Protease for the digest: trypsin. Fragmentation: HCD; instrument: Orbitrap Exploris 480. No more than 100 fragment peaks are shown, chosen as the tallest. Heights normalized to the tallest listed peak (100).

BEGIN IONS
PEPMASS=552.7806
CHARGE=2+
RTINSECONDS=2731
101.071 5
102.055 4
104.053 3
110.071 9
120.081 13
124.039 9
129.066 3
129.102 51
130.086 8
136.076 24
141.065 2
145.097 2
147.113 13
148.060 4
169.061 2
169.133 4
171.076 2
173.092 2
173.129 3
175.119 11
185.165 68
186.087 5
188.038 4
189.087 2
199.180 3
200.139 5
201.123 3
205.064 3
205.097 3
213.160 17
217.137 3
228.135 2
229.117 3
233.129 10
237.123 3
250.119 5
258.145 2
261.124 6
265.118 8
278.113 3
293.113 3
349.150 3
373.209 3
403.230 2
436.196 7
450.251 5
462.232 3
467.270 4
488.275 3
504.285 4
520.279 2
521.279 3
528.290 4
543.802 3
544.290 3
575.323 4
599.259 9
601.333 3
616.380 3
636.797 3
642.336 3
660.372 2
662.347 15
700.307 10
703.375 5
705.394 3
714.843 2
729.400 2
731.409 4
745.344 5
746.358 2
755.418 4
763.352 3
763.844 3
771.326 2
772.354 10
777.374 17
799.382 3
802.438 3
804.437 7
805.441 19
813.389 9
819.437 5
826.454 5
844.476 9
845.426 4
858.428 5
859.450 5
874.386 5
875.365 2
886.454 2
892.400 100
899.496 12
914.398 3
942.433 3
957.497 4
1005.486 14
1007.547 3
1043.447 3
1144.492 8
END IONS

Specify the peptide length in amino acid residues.
Its length is 10 residues.

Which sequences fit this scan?
VIDDSIRSAE (0.99)

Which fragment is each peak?
y8 at 892.400, a2 at 185.165, y7 at 777.374, b2 at 213.160, y6 at 662.347, y9 at 1005.486, y8-H2O at 874.386, immonium E at 102.055, b9 at 957.497, y1 at 148.060, y4 at 462.232, y8-NH3 at 875.365
Probably co-isolated: NYALNPAANR (2+), giving y1 at 175.119, b2 at 278.113, b3 at 349.150, y5 at 528.290, y6 at 642.336, y7 at 755.418, y8 at 826.454